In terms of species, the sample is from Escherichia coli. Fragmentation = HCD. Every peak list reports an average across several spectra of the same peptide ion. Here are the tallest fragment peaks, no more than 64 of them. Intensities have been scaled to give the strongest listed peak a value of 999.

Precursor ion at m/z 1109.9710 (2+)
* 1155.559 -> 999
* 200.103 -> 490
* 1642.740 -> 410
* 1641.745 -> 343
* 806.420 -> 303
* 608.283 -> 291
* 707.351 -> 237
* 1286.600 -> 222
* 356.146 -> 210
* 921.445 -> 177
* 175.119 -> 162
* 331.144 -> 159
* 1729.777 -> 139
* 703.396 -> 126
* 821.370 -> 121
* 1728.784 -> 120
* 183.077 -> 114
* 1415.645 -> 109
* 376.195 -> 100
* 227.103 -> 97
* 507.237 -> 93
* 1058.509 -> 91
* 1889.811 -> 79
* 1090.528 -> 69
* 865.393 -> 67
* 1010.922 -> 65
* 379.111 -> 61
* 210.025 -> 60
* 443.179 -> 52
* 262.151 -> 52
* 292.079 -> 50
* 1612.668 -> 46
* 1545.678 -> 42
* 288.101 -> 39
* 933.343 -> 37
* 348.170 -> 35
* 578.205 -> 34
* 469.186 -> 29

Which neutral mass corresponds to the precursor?
In daltons, 2217.927, from (m/z − 1.00728) × 2.

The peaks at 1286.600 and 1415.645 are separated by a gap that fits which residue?
Observed difference: 129.045. Matching residue: glutamate (E). Residue mass: 129.043.

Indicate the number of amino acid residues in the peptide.
Residue count: 19.

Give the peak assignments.
y1	175.119
y2	262.151
y3	376.195
y4	507.237
y5	608.283
y6	707.351
y7	806.420
y8	921.445
y9	1058.509
y10	1155.559
y11	1286.600
y12	1415.645
y14	1641.745
y14 2+	821.370
y15	1728.784
b2	200.103
b3	331.144
b5	578.205
b8	933.343
b2-NH3	183.077
int(PE)	227.103
int(MC(cam))	292.079
int(PEE)	356.146
int(MC(cam)S)	379.111
int(SPEE)	443.179
y14 13C	1642.740
y15 13C	1729.777

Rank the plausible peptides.
AQMC(cam)SPEEMPHDVVTMNSR
Reliability: 99%